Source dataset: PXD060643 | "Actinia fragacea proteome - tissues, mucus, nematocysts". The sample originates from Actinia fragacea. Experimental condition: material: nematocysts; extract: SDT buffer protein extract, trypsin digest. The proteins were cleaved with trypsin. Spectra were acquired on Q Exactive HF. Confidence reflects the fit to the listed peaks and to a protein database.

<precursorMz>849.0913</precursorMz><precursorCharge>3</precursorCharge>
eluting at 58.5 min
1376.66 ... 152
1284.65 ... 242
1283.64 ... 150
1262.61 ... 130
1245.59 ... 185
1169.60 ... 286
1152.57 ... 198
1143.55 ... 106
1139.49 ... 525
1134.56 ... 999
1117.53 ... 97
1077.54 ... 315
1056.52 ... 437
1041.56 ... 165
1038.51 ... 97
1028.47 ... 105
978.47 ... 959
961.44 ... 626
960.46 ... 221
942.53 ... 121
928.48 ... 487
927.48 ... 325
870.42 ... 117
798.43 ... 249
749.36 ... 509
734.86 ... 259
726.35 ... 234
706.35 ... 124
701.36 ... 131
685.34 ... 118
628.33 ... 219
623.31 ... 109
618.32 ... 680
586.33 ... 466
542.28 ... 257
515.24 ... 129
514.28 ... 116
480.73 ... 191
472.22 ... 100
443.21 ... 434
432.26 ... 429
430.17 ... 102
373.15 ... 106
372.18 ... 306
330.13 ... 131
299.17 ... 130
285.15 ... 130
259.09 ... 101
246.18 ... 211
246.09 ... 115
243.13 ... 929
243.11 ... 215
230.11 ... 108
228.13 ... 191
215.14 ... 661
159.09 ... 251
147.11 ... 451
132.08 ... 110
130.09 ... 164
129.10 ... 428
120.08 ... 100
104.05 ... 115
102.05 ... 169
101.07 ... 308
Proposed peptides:
1) LEEAVKQEELNQGVQTMGEWVK: 99%
Calculated monoisotopic mass: 2544.2530 Da; Explained intensity: 81%; Precursor neutral mass: 2544.252 Da; Order not shown by the fragments: L1-E2, K6-Q7, Q15-T16, G18-E19
Assigned peaks:
101.07,imm(Q)
102.05,imm(E)
104.05,imm(M)
129.10,y(1)-H2O+
130.09,y(1)-NH3+
147.11,y(1)+
159.09,imm(W)
215.14,a(2)+
228.13,internal LN
230.11,internal QT
243.11,internal NQ
243.13,b(2)+
246.18,y(2)+
259.09,internal EE
285.15,internal QGV
330.13,internal EEA
372.18,b(3)+
373.15,internal GEW
432.26,y(3)+
443.21,b(4)+
472.22,internal GEWV
480.73,y(8)-H2O++
514.28,a(5)+
515.24,internal KQEE
542.28,b(5)+
618.32,y(5)+
706.35,b(12)++
726.35,b(13)-NH3++
734.86,b(13)++
749.36,y(6)+
798.43,b(7)+
927.48,b(8)+
960.46,y(8)-H2O+
961.44,y(8)-NH3+
978.47,y(8)+
1038.51,b(9)-H2O+
1056.52,b(9)+
1077.54,y(9)+
1117.53,y(10)-NH3+
1134.56,y(10)+
1143.55,y(20)-NH3++
1152.57,b(10)-NH3+
1169.60,b(10)+
1245.59,y(11)-NH3+
1262.61,y(11)+
1283.64,b(11)+
1376.66,y(12)+